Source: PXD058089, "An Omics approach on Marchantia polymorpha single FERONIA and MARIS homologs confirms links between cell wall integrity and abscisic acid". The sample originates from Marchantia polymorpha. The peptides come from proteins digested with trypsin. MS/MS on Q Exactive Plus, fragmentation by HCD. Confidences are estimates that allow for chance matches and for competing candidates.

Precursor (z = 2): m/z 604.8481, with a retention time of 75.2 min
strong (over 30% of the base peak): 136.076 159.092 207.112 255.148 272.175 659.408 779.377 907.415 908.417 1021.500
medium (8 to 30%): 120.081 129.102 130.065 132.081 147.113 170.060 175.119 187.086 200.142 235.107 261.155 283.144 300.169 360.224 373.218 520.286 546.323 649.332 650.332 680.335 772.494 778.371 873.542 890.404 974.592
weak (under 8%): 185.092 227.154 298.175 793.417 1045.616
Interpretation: YATTLLSVVNK, probability 0.99
Calculated mass: 1207.6812 Da; Precursor error: +0.3 ppm; Explained intensity: 33%; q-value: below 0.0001; Protein: Phosphoglycerate mutase-like protein (Mp_7g13340, A0AAF6BZ50); Position in protein: 211-221; Species: Marchantia polymorpha; Order taken from the database: S7-V8
What each peak is:
m/z 147.11: y1
m/z 261.16: y2
m/z 360.22: y3
m/z 546.32: y5
m/z 659.41: y6
m/z 772.49: y7
m/z 873.54: y8
m/z 974.59: y9
m/z 1045.62: y10
m/z 235.11: b2
m/z 129.10: y1-H2O
m/z 207.11: a2
m/z 136.08: immonium Y
Another precursor seems to contribute: WLEEEFTPR (2+), giving y1 175.12, b2 300.17, y3 373.22, y4 520.29, y5 649.33, y6 778.37, y7 907.42